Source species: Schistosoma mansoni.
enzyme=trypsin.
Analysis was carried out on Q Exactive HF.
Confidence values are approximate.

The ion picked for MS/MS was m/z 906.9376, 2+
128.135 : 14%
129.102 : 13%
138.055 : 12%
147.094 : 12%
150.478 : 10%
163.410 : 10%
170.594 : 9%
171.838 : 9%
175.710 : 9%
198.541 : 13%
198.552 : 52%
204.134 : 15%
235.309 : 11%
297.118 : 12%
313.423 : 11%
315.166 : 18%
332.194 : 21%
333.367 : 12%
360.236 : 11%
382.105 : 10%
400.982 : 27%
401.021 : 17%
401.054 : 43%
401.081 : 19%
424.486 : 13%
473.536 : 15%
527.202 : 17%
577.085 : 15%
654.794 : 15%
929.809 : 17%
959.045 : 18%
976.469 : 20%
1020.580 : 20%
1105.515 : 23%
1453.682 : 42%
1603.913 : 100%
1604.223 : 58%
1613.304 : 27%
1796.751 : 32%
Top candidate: RPATSSSSTTEQTFQGK
Match probability: 0.90
Close rivals: none close
PTMs: none
Calculated monoisotopic mass: 1811.8650 Da
Mass error: -2.4 ppm
Cleavages seen: 4 of 16
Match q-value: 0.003
Protein match: Putative signal recognition particle 19 kD protein (G4VIQ2)
Order taken from the database: R1-T10, Q12-F14, G16-K17
Assigned peaks: 204.13 -> y2, 332.19 -> y3, 976.47 -> b10, 1105.52 -> b11, 129.10 -> y1-H2O, 315.17 -> y3-NH3